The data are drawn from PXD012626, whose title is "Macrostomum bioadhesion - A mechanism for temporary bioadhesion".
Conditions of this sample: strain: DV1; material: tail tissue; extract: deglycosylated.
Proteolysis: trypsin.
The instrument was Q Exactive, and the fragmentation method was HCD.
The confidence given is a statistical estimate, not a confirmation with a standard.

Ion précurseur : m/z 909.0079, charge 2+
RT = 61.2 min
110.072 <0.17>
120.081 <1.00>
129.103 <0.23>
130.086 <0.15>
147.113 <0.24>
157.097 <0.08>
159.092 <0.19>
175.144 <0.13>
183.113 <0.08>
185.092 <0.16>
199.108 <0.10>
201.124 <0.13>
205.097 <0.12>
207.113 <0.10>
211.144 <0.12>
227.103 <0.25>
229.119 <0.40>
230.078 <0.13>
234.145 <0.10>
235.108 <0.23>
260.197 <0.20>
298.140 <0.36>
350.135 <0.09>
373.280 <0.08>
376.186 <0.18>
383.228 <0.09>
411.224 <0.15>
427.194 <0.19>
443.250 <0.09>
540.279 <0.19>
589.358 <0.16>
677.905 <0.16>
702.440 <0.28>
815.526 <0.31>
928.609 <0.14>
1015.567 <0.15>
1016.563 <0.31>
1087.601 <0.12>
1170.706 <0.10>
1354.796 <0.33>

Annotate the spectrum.
120.081 Imm-F | 229.119 b2 | 1354.796 y12 | 815.526 y7 | 702.440 y6 | 147.113 y1 | 235.108 internal FS | 129.103 y1-H2O | 260.197 y2 | 427.194 internal PSNQ | 540.279 internal PSNQI | 376.186 b3 | 185.092 internal SP | 589.358 y5 | 677.905 y12^2 | 130.086 y1-NH3 | 928.609 y8 | 201.124 a2 | 1170.706 y10 | 207.113 internal FS-CO | 443.250 internal ILTD | 350.135 internal DFS | 373.280 y3 | 157.097 internal SP-CO

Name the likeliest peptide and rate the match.
LDFSPSNQIILTDILK
Probability correct: 99%

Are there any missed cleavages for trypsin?
No site was missed.

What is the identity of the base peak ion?
The ion observed at m/z 120.081 is Imm-F. It represents the immonium ion of phenylalanine.

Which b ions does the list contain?
b2 and b3.

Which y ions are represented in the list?
y1, y2, y3, y5, y6, y7, y8, y10 and y12.